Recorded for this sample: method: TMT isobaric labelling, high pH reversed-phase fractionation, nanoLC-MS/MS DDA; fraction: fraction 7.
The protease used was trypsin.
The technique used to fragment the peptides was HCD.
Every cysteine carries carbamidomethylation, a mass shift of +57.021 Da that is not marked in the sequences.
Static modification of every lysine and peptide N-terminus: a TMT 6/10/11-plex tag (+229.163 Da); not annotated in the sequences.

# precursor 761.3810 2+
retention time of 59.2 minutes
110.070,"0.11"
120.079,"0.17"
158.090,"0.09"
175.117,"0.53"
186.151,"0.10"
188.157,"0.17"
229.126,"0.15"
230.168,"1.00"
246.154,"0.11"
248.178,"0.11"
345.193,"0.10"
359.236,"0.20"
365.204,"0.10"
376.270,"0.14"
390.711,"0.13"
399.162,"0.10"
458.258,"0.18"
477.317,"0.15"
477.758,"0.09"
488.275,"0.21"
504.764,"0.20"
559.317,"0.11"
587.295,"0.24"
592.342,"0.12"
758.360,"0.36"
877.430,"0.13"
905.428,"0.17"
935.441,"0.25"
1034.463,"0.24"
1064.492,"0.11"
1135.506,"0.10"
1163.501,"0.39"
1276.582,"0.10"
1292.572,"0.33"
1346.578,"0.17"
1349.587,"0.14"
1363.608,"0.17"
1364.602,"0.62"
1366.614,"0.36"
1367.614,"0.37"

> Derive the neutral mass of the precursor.
1520.747 Da, which is the difference m/z − 1.00728 multiplied by 2.

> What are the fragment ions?
y1 +R (175.117) | y2 +A (246.154) | y3 +I (359.236) | y4 +E (488.275) | y8 (935.441) | y9 +E (1064.492) | b2 +PM (458.258) | b3 +E (587.295) | b5 +GN (758.360) | b6 +F (905.428) | b7 +E (1034.463) | b8 +E (1163.501) | b9 +I (1276.582) | y1-NH3 (158.090) | y2-NH3 (229.126) | a3 (559.317) | a6 (877.430) | imm. F (120.079) | whole tag (230.168)

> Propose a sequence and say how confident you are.
PMEGNFEEIAR 99%

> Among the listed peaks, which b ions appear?
b2, b3, b5, b6, b7, b8 and b9.

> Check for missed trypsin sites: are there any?
None present.

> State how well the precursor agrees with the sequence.
Expected m/z 761.3821; deviation -1.4 ppm.